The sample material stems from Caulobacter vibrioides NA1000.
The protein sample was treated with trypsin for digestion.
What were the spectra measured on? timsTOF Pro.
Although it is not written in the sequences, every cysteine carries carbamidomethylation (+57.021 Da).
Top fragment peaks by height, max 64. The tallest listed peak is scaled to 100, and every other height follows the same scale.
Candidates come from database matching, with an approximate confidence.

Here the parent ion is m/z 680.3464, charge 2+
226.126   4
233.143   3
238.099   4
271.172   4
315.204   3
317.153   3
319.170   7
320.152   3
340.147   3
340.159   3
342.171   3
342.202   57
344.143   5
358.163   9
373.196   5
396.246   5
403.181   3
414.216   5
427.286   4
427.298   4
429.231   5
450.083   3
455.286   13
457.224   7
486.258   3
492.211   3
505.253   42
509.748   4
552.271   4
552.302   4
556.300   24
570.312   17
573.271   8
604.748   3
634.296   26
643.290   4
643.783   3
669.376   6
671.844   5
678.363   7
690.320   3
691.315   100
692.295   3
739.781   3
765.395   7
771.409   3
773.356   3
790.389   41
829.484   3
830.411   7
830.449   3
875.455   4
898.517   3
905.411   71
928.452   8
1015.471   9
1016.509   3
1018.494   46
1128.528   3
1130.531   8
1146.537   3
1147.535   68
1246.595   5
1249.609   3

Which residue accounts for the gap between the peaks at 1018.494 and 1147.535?
The step is 129.041; glutamate (E) has residue mass 129.043 and matches it.

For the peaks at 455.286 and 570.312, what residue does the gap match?
gap=115.026; residue=aspartate (D); residue mass=115.027

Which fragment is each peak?
319.170 is y3, 340.147 is internal-EID-H2O, 342.202 is b3, 358.163 is internal-EID, 455.286 is b4, 505.253 is y4, 509.748 is y9²⁺, 552.302 is b5-H2O, 570.312 is b5, 634.296 is y5, 669.376 is b6, 671.844 is parent-NH3²⁺, 691.315 is y6, 773.356 is y7-NH3, 790.389 is y7, 905.411 is y8, 1018.494 is y9, 1147.535 is y10, 1246.595 is y11

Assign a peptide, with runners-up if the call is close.
LVEIDVGEWSGR
Est. probability: 99%

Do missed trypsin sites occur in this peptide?
Count: 0.

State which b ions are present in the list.
b3, b4, b5 and b6.